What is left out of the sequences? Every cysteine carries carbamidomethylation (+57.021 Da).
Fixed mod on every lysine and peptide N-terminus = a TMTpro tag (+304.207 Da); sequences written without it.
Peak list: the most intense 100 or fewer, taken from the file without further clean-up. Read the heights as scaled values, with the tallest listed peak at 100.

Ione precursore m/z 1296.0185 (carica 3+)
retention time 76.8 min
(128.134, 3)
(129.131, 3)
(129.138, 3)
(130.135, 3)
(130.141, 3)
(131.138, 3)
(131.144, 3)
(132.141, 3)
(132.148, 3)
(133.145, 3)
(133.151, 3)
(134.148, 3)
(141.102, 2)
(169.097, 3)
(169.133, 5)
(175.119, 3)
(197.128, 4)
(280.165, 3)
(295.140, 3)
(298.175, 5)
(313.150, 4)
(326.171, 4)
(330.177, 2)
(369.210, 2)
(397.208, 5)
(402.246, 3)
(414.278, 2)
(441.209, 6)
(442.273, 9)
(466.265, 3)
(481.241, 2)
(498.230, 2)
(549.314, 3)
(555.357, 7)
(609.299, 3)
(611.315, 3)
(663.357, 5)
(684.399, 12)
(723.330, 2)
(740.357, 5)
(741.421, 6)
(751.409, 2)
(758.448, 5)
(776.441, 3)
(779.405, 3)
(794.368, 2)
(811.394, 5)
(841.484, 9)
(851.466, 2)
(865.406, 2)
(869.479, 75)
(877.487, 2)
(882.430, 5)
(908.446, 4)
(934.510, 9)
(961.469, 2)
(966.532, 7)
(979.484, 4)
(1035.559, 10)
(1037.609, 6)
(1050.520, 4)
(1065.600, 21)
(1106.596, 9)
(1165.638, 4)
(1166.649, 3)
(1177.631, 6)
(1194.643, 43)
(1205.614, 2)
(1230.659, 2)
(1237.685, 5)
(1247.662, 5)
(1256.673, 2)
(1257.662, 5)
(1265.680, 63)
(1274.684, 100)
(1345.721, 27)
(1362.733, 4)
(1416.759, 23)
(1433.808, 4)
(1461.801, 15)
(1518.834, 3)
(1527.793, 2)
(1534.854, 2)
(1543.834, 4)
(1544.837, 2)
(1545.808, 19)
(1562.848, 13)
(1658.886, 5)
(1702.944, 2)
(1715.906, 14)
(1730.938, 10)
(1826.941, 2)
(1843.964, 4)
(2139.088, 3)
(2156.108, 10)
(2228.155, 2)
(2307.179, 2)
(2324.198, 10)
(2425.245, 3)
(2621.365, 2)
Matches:
* HLEGQPVEAPVTPAPSQQGLEAAPAATGTLNFGGIR, probability 99%
Calculated mass: 3885.0346 Da
Precursor error: -0.2 ppm
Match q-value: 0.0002
From protein: V-type proton ATPase subunit a (Atp6v0a1, A0ABK0LQM6)
Position in protein: 668-703
Species: Rattus norvegicus
Order not fixed by the main ion series: P13-A14, P15-Q17, G33-I35
Peaks accounted for:
175.119,y1
402.246,y4
549.314,y5
663.357,y6
776.441,y7
877.487,y8
934.510,y9
1035.559,y10
1106.596,y11
1177.631,y12
1274.684,y13
1345.721,y14
1416.759,y15
1545.808,y16
1658.886,y17
1715.906,y18
1843.964,y19
2156.108,y22
2324.198,y24
2425.245,y25
2621.365,y27
442.273,b1
555.357,b2
684.399,b3
741.421,b4
869.479,b5
966.532,b6
1065.600,b7
1194.643,b8
1265.680,b9
1362.733,b10
1461.801,b11
1562.848,b12
1730.938,b14
2228.155,b19
1256.673,y13-H2O
1257.662,y13-NH3
1527.793,y16-H2O
1826.941,y19-NH3
2139.088,y22-NH3
2307.179,y24-NH3
851.466,b5-H2O
1247.662,b9-H2O
414.278,a1
841.484,a5
1037.609,a7
1166.649,a8
1237.685,a9
1433.808,a11
1534.854,a12
1702.944,a14
141.102,int AP-CO
169.097,int AP
169.133,int PV-CO
197.128,int PV
280.165,int PVT-H2O
295.140,int PSQ-H2O
298.175,int PVT
313.150,int PSQ
326.171,int PVE
397.208,int PVEA
441.209,int PSQQ
466.265,int PVTPA
481.241,int PAPSQ
498.230,int PSQQG
609.299,int PAPSQQ
611.315,int PSQQGL
128.134,reporter ion
129.131,reporter ion
129.138,reporter ion
130.135,reporter ion
130.141,reporter ion
131.138,reporter ion
131.144,reporter ion
132.141,reporter ion
132.148,reporter ion
133.145,reporter ion
133.151,reporter ion
134.148,reporter ion

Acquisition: Derived from Rattus norvegicus. Digestion: trypsin. The spectra were recorded on Q Exactive HF.